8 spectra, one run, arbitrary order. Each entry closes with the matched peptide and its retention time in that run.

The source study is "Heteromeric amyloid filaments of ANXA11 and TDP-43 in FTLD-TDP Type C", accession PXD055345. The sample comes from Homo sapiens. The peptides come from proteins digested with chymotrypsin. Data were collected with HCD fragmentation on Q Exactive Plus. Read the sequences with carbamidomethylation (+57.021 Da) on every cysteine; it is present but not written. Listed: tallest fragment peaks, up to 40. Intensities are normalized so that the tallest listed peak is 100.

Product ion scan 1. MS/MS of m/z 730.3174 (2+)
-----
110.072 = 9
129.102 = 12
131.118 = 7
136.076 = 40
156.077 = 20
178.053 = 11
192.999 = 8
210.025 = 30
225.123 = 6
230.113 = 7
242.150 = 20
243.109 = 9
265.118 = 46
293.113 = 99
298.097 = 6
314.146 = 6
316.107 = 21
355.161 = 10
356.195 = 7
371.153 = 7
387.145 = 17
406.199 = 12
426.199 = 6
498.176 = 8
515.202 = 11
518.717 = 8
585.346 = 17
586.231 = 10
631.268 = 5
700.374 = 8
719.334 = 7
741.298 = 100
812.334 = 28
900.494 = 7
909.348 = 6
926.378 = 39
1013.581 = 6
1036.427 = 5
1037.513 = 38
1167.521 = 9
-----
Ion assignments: y(1) +H 156.077; y(2) +C 316.107; y(3) +A 387.145; y(4) +Q 515.202; y(6) +PE 741.298; y(6)^2 371.153; y(7) +A 812.334; y(8) +N 926.378; y(10) +IQ 1167.521; b(2) +YE 293.113; b(3) +I 406.199; b(6) +QNA 719.334; y(2)-H2O 298.097; y(4)-NH3 498.176; y(8)-NH3 909.348; y(9)-H2O 1036.427; y(9)-H2O^2 518.717; b(5)-NH3 631.268; a(2) 265.118; int(IQ) 242.150; int(QN) 243.109; int(QNA) 314.146; int(PEQ) 355.161; int(IQN) 356.195; int(APEQ) 426.199; int(PEQAC) 586.231; immonium H 110.072; immonium Y 136.076
Potential peptides:
* YEIQNAPEQACH, confident
RT (min): 34.6

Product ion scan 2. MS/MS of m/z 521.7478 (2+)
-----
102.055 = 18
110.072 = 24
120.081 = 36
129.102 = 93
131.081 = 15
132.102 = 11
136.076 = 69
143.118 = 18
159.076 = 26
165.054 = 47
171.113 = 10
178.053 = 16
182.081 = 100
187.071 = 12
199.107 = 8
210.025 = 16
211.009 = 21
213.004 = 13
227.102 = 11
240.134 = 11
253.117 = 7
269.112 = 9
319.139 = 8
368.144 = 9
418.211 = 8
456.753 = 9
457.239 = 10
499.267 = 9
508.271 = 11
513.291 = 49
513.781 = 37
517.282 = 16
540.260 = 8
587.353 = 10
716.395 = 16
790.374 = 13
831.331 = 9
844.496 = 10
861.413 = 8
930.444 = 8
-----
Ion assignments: y(1) +Y 182.081; y(2) +A 253.117; y(3) +D 368.144; b(2) +GT 159.076; b(4) +KM 418.211; b(5) +V 517.282; b(8) +SAD 790.374; b(9) +A 861.413; b(5)-H2O 499.267; a(2) 131.081; immonium Y 136.076
Potential peptides:
* GTKMVSADAY, confident
RT (min): 33.7

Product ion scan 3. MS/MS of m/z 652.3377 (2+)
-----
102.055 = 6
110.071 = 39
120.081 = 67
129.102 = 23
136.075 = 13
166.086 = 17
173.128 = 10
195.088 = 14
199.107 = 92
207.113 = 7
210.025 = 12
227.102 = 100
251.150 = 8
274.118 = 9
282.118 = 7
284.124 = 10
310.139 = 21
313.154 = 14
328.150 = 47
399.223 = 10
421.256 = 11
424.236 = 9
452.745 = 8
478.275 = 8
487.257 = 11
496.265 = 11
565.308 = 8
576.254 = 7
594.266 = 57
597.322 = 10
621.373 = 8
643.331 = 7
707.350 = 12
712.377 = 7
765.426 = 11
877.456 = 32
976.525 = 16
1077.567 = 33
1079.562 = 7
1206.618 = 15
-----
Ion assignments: y(1) +F 166.086; y(2) +F 313.154; y(5) +HGS 594.266; y(6) +I 707.350; y(8) +GL 877.456; y(9) +V 976.525; y(10) +T 1077.567; y(11) +E 1206.618; b(2) +PE 227.102; b(3) +T 328.150; b(6) +VGL 597.322; b(8)^2 +IH 424.236; b(9)^2 +G 452.745; b(10)^2 +S 496.265; y(5)-H2O 576.254; b(3)-H2O 310.139; b(10)-H2O^2 487.257; a(2) 199.107; parent-H2O^2 643.331; int(HG) 195.088; int(IH) 251.150; int(HGS) 282.118; int(GLIH) 421.256; immonium E 102.055; immonium H 110.071; immonium F 120.081
Potential peptides:
* PETVGLIHGSFF, confident
RT (min): 95.6

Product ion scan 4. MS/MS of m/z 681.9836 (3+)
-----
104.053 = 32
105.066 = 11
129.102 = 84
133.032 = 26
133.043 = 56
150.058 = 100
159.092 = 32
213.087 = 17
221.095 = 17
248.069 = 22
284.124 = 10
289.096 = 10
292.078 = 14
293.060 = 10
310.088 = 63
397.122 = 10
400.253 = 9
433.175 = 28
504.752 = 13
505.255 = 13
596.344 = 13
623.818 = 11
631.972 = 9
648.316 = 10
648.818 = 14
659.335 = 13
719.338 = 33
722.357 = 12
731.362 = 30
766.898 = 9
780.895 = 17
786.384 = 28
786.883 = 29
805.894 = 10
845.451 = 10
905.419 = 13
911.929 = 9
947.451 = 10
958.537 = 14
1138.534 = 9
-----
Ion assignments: y(1) +M 150.058; y(2) +C 310.088; y(3) +S 397.122; b(4) 400.253; b(8) 845.451; b(9) +I 958.537; b(12)^2 +CAG 623.818; b(13)^2 +A 659.335; b(15)^2 +SG 731.362; b(16)^2 +V 780.895; y(2)-H2O 292.078; b(15)-H2O^2 722.357; int(CAG) 289.096; immonium M 104.053; immonium C(cam) 133.043
Potential peptides:
* GTKIKDAMICAGASGVSSCM, confident
RT (min): 65.0

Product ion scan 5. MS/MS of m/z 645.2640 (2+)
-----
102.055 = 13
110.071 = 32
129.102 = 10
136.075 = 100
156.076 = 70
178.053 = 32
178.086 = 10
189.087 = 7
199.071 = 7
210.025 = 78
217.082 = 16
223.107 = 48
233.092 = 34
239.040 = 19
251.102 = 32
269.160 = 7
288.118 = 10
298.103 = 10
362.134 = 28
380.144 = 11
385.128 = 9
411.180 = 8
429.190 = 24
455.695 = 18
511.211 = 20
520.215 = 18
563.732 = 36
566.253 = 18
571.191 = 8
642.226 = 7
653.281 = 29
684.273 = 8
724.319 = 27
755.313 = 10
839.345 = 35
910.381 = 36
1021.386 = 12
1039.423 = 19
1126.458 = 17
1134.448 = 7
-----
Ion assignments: y(1) +H 156.076; y(2) +I 269.160; y(3) +C 429.190; y(4) +H 566.253; y(5) +S 653.281; y(6) +A 724.319; y(7) +D 839.345; y(8) +A 910.381; y(8)^2 455.695; y(9) +E 1039.423; y(9)^2 520.215; y(10) +S 1126.458; y(10)^2 563.732; b(2) +YS 251.102; b(3) +E 380.144; b(10) 1134.448; y(3)-H2O 411.180; y(9)-H2O^2 511.211; b(2)-H2O 233.092; b(3)-H2O 362.134; a(2) 223.107; int(SE-CO) 189.087; int(SE-H2O) 199.071; int(SE) 217.082; int(SEA) 288.118; int(SHC) 385.128; immonium E 102.055; immonium H 110.071; immonium Y 136.075
Potential peptides:
* YSEADASHCIH, confident
RT (min): 21.9

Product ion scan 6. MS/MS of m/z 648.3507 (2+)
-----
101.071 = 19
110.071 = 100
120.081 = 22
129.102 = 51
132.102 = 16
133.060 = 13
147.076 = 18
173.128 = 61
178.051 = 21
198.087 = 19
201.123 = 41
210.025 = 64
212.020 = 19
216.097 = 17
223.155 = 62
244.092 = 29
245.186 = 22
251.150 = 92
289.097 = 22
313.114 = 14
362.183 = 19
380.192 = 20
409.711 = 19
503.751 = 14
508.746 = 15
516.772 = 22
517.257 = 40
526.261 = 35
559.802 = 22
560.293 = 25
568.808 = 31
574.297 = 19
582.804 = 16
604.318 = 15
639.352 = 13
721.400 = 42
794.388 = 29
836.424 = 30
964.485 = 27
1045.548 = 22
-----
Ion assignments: y(1) +L 132.102; y(2) +L 245.186; y(9) 1045.548; b(2) +HL 251.150; b(3) +E 380.192; b(6) +KNV 721.400; b(7) +N(+0.98) 836.424; b(8) +Q 964.485; b(9)^2 +S 526.261; b(10)^2 +L 582.804; b(3)-H2O 362.183; b(5)-H2O 604.318; b(7)-H2O^2 409.711; b(9)-H2O^2 517.257; a(2) 223.155; parent-H2O^2 639.352; int(SL-CO) 173.128; int(QS-H2O) 198.087; int(SL) 201.123; int(QS) 216.097; int(N(+0.98)Q) 244.092; immonium Q 101.071; immonium H 110.071
Potential peptides:
* HLEKNVN(+0.98)QSLL, probable
RT (min): 47.6

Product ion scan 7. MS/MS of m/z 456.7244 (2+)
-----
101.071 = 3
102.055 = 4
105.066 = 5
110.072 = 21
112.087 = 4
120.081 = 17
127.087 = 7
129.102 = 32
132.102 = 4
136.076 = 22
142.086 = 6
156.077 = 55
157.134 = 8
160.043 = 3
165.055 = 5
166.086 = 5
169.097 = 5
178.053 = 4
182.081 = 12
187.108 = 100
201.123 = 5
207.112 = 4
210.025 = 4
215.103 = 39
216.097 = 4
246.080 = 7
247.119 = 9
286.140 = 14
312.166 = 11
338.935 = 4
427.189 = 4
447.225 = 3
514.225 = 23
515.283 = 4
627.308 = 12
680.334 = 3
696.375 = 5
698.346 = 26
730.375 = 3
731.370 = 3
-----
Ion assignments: y(1) +H 156.077; y(3) +GV 312.166; y(4) +D 427.189; y(5) +S 514.225; y(6) +L 627.308; y(7) +A 698.346; b(2) +DV 215.103; b(3) +A 286.140; y(7)-H2O 680.334; a(2) 187.108; int(LS) 201.123; immonium H 110.072
Potential peptides:
* DVALSDGVH, confident
RT (min): 34.6

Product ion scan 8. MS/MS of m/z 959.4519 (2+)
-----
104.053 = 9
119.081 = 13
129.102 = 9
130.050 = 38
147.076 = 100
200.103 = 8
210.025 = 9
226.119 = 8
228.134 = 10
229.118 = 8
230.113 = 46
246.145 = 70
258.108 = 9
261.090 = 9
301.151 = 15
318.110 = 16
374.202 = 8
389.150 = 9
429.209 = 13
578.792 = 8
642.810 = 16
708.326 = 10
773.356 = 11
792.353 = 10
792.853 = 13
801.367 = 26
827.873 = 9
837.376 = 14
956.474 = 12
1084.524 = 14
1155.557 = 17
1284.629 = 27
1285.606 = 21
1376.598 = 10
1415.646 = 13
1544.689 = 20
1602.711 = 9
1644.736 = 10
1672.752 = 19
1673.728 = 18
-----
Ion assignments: y(1) +Q 147.076; y(2) +V 246.145; y(4) +GA 374.202; y(12) 1376.598; b(2) +TQ 230.113; b(3) +A 301.151; b(4) +Q 429.209; b(8) 956.474; b(9) +Q 1084.524; b(10) +A 1155.557; b(11) +E 1284.629; b(11)^2 642.810; b(12) +M 1415.646; b(12)^2 708.326; b(13) +E 1544.689; b(14)^2 +G 801.367; b(15) +A 1672.752; y(1)-NH3 130.050; y(2)-H2O 228.134; y(2)-NH3 229.118; b(14)-H2O^2 792.353; b(14)-NH3^2 792.853; b(15)-H2O^2 827.873; int(QA) 200.103; int(EGA) 258.108; int(EM) 261.090; int(MEG) 318.110; int(MEGA) 389.150; immonium M 104.053
Potential peptides:
* TQAQLEERQAEMEGAVQ, confident
RT (min): 50.9